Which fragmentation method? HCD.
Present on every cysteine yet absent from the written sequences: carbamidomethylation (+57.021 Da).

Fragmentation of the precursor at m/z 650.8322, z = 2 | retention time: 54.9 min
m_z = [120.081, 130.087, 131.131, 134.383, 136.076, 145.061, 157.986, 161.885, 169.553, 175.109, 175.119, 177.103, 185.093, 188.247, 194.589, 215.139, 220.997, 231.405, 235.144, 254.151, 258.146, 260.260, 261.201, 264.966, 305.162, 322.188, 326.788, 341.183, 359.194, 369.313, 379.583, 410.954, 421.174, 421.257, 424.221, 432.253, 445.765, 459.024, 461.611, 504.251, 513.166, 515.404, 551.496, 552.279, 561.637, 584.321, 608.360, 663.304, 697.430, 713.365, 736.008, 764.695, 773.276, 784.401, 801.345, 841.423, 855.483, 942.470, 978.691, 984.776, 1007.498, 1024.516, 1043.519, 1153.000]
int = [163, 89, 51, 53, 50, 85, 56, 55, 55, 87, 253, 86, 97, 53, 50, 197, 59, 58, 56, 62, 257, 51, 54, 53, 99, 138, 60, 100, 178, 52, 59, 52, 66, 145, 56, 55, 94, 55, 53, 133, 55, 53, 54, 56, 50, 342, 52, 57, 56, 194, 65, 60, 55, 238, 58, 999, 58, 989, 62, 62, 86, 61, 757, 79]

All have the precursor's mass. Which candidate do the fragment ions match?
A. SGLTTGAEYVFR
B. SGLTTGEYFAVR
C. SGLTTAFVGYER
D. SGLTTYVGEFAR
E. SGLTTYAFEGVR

SGLTTGAEYVFR, option A. Matched b and y ions by option: 12 for A, 8 for B, 7 for C, 7 for D and 7 for E.

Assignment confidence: 99%
Marked peaks: imm. F = 120.081, imm. Y = 136.076, b2 = 145.061, y1 = 175.119, internal LT = 215.139, b3 = 258.146, y2-NH3 = 305.162, y2 = 322.188, b4-H2O = 341.183, b4 = 359.194, internal GAEY = 421.174, y3 = 421.257, y4 = 584.321, y5 = 713.365, y6 = 784.401, y7 = 841.423, y8 = 942.470, y9 = 1043.519